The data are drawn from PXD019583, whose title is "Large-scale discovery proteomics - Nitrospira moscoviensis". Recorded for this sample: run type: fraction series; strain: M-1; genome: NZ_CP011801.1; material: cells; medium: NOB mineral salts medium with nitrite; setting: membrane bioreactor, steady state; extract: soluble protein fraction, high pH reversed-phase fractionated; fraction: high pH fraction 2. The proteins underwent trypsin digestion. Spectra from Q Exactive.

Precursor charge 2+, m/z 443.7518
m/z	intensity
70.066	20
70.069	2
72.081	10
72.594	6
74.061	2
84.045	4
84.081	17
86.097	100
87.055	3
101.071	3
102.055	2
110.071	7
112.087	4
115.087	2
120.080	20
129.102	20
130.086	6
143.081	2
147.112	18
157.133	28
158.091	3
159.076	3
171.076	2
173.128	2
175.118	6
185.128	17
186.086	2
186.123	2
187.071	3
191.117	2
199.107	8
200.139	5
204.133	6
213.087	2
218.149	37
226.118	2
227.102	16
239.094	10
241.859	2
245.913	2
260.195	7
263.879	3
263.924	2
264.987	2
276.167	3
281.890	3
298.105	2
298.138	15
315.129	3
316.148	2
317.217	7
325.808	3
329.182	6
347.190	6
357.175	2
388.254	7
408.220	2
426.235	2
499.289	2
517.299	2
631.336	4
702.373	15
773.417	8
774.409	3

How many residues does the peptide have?
9 residues long.

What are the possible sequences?
LAANEAGLK
Reliability: 0.99

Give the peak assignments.
84.05 (immonium E-H2O); 84.08 (immonium K-NH3); 86.10 (immonium L/I); 87.06 (immonium N); 102.06 (immonium E); 115.09 (internal AA-CO); 129.10 (y1-H2O); 130.09 (y1-NH3); 143.08 (internal AA); 147.11 (y1); 157.13 (a2); 158.09 (internal AN-CO); 185.13 (b2); 186.09 (internal AN); 260.20 (y2); 315.13 (internal ANE); 317.22 (y3); 388.25 (y4); 499.29 (y5-H2O); 517.30 (y5); 631.34 (y6); 702.37 (y7); 773.42 (y8)

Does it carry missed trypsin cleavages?
No, none.